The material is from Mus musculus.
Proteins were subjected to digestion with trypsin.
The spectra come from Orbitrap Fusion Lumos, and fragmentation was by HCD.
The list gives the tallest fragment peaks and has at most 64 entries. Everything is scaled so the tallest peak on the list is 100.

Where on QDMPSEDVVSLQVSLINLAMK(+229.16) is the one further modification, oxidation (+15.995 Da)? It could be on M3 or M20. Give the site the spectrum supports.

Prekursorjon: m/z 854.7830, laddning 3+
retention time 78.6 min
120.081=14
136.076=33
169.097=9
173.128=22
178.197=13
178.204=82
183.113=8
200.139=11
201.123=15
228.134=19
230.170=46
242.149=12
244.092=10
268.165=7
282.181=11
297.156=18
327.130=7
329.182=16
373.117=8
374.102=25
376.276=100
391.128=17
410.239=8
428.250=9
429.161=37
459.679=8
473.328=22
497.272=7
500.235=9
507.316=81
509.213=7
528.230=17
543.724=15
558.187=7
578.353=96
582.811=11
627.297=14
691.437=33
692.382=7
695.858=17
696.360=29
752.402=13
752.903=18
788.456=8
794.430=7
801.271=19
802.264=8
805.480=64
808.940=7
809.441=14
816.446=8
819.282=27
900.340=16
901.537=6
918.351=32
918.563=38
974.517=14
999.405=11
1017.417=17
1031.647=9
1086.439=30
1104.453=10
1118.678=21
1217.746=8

y2 at 507.316, y3 at 578.353 and y5 at 805.480 can be matched with the modification on M3, but not with it on M20. The modification is on M3: QDM(+15.99)PSEDVVSLQVSLINLAMK(+229.16).

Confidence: very strong, 99%
Peak assignments: 173.128 -> internal SL-CO; 183.113 -> internal SL-H2O; 200.139 -> internal QV-CO; 201.123 -> internal SL; 228.134 -> internal QV; 230.170 -> whole tag; 242.149 -> internal LQ; 244.092 -> b2; 327.130 -> b3-CH4SO; 329.182 -> internal SLQ; 373.117 -> b3-H2O; 374.102 -> b3-NH3; 376.276 -> y1; 391.128 -> b3; 428.250 -> internal VSLQ; 429.161 -> internal PSED; 507.316 -> y2; 528.230 -> internal PSEDV; 558.187 -> b5-NH3; 578.353 -> y3; 627.297 -> internal PSEDVV; 691.437 -> y4; 788.456 -> y5-NH3; 801.271 -> b7-H2O; 805.480 -> y5; 819.282 -> b7; 900.340 -> b8-H2O; 901.537 -> y6-NH3; 918.351 -> b8; 918.563 -> y6; 999.405 -> b9-H2O; 1017.417 -> b9; 1031.647 -> y7; 1086.439 -> b10-H2O; 1104.453 -> b10; 1118.678 -> y8; 1217.746 -> y9